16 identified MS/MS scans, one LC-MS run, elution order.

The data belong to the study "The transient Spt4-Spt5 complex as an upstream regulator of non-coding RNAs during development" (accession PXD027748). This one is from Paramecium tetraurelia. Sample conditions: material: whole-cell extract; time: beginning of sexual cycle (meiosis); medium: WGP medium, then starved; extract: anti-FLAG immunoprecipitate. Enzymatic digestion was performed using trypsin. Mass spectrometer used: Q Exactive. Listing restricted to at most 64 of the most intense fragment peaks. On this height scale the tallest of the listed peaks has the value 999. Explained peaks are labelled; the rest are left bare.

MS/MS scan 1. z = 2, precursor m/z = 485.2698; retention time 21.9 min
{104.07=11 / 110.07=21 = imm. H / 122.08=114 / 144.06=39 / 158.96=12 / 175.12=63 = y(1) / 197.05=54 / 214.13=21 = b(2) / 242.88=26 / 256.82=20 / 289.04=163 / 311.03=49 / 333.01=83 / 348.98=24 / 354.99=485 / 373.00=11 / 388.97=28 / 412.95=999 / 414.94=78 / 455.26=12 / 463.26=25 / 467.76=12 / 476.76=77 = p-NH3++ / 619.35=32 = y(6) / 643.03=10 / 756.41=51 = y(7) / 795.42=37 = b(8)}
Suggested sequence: GRHTGTGKR
Conf.: fairly confident, 90%
Calculated mass: 968.5264 Da; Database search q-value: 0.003; Measured neutral mass: 968.525 Da; Residues whose order the peaks leave open: G1-R2, T4-K8

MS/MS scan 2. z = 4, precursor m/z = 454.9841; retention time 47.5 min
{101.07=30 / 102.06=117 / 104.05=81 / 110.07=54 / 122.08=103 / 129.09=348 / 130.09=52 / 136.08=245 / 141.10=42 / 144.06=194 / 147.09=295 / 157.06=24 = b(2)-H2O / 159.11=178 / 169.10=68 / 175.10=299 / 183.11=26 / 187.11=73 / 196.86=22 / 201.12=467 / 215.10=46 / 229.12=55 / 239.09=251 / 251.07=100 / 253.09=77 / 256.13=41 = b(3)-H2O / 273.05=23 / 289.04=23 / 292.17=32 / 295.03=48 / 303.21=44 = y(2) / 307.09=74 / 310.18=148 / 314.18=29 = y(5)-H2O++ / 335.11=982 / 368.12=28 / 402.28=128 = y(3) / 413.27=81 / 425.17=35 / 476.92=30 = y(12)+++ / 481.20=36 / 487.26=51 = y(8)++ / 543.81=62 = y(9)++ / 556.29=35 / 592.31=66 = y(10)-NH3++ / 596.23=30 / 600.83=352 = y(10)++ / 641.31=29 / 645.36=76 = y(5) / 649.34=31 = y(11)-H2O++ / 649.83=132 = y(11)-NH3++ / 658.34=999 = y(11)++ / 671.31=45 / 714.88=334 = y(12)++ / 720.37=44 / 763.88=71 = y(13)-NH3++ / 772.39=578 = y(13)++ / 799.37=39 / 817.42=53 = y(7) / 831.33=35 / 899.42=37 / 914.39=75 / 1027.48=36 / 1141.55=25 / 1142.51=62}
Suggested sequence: SSVDIDNLRGDQDVKR
Conf.: confident, 99%
Calculated mass: 1815.9075 Da; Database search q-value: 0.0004; Measured neutral mass: 1815.907 Da; Residues whose order the peaks leave open: S1-V3, G10-D11, Q12-D13, K15-R16

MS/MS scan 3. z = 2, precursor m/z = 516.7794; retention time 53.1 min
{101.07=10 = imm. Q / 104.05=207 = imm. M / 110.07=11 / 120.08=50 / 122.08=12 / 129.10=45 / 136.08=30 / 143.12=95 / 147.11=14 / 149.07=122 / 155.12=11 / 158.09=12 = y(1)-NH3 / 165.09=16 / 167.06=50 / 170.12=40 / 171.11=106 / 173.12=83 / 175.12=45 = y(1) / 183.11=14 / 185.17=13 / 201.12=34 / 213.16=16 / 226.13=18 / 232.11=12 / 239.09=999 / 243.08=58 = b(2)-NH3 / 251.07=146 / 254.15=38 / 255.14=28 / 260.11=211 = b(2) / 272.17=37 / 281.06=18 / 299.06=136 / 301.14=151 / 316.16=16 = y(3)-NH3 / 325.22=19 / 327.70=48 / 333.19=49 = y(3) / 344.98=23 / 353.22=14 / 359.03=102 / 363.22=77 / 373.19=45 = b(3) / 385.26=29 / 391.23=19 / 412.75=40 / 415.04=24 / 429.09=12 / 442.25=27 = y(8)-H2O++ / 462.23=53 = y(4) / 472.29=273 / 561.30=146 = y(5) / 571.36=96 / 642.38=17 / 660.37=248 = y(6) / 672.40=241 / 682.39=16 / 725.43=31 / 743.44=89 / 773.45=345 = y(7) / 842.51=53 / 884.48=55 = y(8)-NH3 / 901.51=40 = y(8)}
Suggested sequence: MQIVVESAR
Conf.: confident, 99%
Calculated mass: 1031.5434 Da; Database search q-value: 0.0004; Measured neutral mass: 1031.544 Da; Residues whose order the peaks leave open: S7-A8

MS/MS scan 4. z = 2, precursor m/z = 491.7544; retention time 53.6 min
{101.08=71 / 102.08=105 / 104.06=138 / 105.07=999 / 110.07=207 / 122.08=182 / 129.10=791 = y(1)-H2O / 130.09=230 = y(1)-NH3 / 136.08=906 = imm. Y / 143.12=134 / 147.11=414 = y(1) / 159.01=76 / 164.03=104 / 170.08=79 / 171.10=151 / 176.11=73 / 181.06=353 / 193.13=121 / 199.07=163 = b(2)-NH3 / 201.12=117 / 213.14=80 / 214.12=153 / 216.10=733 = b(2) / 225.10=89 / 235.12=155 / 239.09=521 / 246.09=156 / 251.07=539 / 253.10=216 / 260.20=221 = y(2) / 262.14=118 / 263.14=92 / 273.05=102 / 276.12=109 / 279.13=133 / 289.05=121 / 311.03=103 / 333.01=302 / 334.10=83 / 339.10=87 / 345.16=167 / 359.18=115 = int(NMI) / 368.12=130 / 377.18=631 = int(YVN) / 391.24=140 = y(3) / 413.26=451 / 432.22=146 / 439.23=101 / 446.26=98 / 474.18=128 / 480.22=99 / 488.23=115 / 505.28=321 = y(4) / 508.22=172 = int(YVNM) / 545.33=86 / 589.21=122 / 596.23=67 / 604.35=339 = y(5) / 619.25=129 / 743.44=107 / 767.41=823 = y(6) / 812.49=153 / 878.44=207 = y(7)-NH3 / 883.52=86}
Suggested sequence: SQYVNMIK
Conf.: confident, 99%
Calculated mass: 981.4954 Da; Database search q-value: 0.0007; Measured neutral mass: 981.494 Da; Residues whose order the peaks leave open: S1-Q2
Looks chimeric with: VAGPLVVAEK (2+, m/z 491.80): y(4) at 446.26; y(5) at 545.33; y(8) at 812.49; y(9) at 883.52

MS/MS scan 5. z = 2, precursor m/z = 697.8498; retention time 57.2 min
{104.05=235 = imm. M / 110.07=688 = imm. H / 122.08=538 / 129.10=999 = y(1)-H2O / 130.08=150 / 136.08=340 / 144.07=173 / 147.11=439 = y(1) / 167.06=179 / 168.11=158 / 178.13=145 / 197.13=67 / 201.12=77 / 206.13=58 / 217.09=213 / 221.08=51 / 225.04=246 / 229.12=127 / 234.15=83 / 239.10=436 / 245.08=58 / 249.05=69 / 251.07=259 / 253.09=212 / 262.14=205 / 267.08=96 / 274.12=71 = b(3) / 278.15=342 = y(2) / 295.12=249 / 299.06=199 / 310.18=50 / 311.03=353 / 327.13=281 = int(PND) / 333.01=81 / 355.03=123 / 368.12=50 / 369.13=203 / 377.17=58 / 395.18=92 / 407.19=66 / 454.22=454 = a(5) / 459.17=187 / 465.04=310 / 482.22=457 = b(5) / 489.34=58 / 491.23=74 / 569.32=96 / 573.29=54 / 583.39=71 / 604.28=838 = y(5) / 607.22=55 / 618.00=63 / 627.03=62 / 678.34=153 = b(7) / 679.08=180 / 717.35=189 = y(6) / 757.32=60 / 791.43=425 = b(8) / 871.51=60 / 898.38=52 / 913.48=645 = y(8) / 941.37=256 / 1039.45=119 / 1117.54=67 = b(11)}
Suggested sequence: LCGAHPVIPNDMK
Conf.: confident, 99%
Calculated mass: 1393.6846 Da; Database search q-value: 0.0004; Measured neutral mass: 1393.685 Da; Residues whose order the peaks leave open: L1-G3, A4-H5, P6-V7, P9-D11

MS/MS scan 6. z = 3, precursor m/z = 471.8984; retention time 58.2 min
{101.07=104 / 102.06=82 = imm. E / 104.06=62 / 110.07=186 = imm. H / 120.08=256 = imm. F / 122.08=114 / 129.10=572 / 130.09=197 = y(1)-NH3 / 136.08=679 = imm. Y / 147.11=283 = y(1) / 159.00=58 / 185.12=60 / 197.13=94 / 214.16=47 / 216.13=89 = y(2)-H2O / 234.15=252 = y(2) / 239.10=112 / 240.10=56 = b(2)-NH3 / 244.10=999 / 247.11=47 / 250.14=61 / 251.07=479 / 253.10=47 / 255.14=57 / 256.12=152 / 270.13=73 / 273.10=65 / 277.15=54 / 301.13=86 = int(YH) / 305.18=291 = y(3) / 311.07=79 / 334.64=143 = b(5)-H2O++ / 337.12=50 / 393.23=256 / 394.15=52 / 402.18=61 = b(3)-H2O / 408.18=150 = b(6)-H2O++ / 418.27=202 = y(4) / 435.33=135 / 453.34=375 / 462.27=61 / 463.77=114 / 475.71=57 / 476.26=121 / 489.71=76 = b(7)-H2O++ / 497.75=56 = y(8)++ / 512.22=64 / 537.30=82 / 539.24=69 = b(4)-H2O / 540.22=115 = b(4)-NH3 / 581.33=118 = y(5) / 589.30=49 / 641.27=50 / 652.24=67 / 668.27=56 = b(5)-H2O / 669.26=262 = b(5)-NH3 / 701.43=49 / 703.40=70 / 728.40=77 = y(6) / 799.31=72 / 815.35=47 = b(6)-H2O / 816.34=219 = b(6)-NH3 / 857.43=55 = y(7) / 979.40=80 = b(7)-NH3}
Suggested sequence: QQYHEFYLASK
Conf.: confident, 99%
Calculated mass: 1412.6725 Da; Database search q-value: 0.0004; Measured neutral mass: 1412.673 Da; Residues whose order the peaks leave open: Q1-Y3

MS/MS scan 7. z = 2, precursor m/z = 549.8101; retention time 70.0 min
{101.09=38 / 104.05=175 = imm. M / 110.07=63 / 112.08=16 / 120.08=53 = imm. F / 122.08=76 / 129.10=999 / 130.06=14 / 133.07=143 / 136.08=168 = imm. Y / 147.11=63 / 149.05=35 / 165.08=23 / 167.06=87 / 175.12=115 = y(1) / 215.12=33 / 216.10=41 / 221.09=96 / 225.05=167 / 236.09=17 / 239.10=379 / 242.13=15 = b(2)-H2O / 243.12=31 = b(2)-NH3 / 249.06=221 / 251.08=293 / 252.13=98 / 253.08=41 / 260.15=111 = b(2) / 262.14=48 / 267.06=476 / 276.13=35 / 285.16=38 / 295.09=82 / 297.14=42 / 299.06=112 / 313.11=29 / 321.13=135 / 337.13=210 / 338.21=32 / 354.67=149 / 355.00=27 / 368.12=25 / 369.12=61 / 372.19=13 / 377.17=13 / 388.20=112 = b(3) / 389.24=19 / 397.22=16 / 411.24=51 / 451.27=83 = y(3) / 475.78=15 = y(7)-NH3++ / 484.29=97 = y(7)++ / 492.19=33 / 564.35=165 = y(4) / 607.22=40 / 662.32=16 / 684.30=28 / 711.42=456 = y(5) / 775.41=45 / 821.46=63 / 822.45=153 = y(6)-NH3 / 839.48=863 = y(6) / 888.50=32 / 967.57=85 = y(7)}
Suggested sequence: MKQFLIYR
Conf.: confident, 99%
Calculated mass: 1097.6056 Da; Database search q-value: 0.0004; Measured neutral mass: 1097.606 Da; Residues whose order the peaks leave open: I6-Y7

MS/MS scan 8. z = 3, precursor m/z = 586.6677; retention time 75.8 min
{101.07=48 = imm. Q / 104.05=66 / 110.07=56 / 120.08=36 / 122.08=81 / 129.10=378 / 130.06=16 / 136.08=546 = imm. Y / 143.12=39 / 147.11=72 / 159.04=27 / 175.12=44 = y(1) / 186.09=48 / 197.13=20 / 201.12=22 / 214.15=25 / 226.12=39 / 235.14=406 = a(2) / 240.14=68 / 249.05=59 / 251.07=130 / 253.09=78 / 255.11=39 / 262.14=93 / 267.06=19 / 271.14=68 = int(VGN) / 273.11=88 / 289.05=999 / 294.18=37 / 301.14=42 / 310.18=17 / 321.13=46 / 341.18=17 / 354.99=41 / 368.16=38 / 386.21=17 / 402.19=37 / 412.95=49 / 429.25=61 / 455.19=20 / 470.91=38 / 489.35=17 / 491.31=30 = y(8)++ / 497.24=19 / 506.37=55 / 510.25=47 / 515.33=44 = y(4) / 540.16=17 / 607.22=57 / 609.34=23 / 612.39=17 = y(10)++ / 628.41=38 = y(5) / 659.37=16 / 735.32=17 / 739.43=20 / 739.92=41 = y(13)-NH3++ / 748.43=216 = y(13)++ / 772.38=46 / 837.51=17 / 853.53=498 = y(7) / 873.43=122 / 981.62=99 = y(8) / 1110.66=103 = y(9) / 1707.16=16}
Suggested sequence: YVGNTLEKPQILLNR
Conf.: confident, 99%
Calculated mass: 1756.9836 Da; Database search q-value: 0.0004; Measured neutral mass: 1756.981 Da; Residues whose order the peaks leave open: Y1-V2, G3-T5, P9-Q10, L12-N14

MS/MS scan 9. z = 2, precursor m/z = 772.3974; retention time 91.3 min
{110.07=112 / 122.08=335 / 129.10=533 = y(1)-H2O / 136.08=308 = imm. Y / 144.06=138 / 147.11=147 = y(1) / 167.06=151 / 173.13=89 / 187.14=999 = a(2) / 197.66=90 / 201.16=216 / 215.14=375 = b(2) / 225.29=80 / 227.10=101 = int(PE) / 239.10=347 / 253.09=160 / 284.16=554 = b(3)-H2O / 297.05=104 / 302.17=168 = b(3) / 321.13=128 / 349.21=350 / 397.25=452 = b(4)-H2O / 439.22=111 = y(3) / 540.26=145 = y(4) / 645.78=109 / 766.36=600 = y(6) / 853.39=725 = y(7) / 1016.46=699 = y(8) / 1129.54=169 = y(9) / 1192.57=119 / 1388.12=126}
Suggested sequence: TLSLLYSPETYEK
Conf.: confident, 99%
Calculated mass: 1542.7817 Da; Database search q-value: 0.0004; Measured neutral mass: 1542.780 Da; Residues whose order the peaks leave open: T1-L2, P8-E9, Y11-E12

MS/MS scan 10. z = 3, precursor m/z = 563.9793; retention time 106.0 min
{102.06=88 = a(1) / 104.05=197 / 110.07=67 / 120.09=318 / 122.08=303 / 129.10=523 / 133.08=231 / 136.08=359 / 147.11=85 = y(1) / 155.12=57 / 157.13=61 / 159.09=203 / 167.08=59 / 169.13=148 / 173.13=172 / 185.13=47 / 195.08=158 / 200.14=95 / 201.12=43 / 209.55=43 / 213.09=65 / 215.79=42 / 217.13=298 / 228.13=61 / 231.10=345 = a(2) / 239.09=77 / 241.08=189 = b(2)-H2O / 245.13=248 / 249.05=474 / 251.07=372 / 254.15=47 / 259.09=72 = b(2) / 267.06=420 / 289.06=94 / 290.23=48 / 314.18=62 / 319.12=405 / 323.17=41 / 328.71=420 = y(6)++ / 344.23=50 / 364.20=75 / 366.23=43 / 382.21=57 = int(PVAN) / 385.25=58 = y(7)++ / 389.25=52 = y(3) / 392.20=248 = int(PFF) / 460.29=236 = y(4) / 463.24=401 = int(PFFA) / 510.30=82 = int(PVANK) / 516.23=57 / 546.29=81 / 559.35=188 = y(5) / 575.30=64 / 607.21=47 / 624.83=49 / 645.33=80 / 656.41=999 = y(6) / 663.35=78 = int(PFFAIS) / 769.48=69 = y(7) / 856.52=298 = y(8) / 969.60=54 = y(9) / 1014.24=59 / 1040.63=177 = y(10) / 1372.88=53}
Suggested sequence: EEPFFAISLPVANKK
Conf.: confident, 99%
Calculated mass: 1688.9138 Da; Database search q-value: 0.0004; Measured neutral mass: 1688.916 Da; Residues whose order the peaks leave open: P3-F5, N13-K14

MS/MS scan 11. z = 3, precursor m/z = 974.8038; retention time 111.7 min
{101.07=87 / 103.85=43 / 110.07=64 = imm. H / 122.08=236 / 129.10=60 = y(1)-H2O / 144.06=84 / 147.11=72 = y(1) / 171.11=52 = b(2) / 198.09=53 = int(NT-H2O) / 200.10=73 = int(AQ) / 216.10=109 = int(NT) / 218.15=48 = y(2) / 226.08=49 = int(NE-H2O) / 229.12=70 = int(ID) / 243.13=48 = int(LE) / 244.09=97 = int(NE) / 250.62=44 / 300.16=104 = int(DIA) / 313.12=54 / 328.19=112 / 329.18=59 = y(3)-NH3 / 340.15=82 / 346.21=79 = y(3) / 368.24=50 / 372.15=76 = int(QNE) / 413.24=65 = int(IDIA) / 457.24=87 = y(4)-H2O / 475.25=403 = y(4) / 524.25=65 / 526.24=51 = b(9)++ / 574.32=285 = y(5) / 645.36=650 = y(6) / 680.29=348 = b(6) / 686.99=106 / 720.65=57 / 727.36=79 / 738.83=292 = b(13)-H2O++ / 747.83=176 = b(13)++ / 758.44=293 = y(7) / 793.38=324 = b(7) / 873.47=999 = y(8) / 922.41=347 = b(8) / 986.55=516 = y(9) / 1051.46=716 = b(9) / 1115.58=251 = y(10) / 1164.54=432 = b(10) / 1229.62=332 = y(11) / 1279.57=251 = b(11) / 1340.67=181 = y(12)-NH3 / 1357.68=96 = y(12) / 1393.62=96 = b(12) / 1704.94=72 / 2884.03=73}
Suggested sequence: VADEHQLEEIDNTAQNEIDIAVEQAK
Conf.: confident, 99%
Calculated mass: 2921.3890 Da; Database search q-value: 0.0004; Measured neutral mass: 2921.390 Da; Residues whose order the peaks leave open: V1-A2, D3-Q6

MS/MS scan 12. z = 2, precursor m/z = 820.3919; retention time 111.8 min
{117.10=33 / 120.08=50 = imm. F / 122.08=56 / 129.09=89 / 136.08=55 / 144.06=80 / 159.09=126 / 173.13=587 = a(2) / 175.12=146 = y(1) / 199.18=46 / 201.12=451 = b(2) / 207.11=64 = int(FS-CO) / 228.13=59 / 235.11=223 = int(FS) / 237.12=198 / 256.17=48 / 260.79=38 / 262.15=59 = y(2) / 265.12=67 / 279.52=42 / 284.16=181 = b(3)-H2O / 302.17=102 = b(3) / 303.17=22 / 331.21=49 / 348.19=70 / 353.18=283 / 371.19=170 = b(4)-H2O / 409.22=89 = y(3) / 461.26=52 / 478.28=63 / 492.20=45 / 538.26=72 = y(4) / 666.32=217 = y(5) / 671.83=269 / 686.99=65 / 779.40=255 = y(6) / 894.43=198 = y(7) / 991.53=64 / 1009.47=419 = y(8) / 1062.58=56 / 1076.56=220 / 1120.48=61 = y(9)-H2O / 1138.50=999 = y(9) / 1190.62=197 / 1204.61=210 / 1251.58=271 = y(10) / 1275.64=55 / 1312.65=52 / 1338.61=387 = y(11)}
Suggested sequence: SLTSIEDDIQEFSR
Conf.: confident, 99%
Calculated mass: 1638.7737 Da; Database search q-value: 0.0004; Measured neutral mass: 1638.769 Da; Residues whose order the peaks leave open: S1-L2

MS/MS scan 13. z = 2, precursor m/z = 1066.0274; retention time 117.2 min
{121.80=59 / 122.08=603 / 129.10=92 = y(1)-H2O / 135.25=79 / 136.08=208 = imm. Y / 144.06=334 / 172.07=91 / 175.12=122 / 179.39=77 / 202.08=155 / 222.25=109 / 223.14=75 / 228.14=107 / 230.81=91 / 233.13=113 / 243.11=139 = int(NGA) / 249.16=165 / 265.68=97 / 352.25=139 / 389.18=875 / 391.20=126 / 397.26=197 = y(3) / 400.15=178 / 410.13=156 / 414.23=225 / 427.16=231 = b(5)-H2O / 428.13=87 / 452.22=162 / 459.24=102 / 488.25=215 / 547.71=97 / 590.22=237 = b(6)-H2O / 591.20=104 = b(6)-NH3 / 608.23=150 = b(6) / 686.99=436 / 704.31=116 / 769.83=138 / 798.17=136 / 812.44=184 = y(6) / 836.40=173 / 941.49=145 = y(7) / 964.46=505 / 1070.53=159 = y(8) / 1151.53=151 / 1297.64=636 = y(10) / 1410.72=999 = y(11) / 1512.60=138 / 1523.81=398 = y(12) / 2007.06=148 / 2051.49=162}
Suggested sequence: SDNGAYILNLEETWQHIK
Conf.: fairly confident, 90%
Calculated mass: 2130.0382 Da; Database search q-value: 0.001; Measured neutral mass: 2130.040 Da; Residues whose order the peaks leave open: S1-Y6, N9-L10, T13-Q15, H16-K18

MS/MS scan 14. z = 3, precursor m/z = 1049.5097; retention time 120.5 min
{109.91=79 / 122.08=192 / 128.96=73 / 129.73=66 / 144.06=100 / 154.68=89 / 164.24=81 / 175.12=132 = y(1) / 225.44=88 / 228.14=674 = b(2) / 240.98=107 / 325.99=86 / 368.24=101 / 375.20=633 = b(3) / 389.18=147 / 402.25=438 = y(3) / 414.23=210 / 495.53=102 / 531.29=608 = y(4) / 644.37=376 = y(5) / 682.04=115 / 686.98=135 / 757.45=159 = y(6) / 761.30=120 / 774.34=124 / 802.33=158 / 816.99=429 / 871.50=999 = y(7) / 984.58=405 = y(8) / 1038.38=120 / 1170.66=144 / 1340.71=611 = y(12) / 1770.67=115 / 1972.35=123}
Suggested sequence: INFVNDCVGSEATEAANAGNGQINLLENLR
Conf.: fairly confident, 90%
Calculated mass: 3145.5098 Da; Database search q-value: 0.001; Measured neutral mass: 3145.507 Da; Residues whose order the peaks leave open: I1-N2, V4-A18, G19-Q22, N28-L29

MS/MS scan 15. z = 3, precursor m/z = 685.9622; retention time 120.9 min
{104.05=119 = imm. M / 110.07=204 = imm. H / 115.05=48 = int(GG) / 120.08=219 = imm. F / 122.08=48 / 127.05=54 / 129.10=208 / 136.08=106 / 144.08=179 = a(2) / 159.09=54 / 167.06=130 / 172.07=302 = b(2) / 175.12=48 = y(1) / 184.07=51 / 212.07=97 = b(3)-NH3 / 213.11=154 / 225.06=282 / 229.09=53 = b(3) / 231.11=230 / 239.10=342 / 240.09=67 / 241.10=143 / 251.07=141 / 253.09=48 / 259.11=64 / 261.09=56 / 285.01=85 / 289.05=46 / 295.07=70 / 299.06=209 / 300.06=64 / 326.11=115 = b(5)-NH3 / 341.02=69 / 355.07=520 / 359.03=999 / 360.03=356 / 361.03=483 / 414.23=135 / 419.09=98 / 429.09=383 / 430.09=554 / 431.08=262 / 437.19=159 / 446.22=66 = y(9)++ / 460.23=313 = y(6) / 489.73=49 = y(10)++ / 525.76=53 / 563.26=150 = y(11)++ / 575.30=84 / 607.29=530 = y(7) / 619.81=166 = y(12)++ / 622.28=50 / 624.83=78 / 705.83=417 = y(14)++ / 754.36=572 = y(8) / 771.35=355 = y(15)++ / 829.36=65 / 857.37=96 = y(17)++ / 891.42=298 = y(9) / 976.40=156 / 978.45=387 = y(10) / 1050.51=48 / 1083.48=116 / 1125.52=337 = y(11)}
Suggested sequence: NGGGGGDMGDIFSHFFGGGGGR
Conf.: confident, 99%
Calculated mass: 2054.8653 Da; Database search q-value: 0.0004; Measured neutral mass: 2054.865 Da; Residues whose order the peaks leave open: N1-G2, G6-D7, G9-D10

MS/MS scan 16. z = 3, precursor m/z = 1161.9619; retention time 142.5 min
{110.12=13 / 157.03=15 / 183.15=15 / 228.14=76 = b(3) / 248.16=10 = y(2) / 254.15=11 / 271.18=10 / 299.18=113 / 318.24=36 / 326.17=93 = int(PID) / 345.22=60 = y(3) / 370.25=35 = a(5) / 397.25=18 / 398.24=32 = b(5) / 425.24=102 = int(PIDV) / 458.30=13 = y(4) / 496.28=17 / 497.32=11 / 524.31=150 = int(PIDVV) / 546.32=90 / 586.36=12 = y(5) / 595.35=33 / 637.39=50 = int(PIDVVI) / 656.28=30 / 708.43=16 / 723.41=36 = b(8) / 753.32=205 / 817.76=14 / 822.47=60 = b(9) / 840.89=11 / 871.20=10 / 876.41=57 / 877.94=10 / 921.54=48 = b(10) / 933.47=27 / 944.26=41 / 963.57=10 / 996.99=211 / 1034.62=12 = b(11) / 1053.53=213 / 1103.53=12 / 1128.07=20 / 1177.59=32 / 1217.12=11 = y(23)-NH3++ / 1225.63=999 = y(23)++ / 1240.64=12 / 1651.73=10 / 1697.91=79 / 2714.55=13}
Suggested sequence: VGAVAPIDVVIPPGPTGMDPASIQFFHALQIPTK
Conf.: fairly confident, 90%
Calculated mass: 3482.8636 Da; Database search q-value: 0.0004; Measured neutral mass: 3482.864 Da; Residues whose order the peaks leave open: V1-A3, V4-A5, P6-D8, P12-L29, T33-K34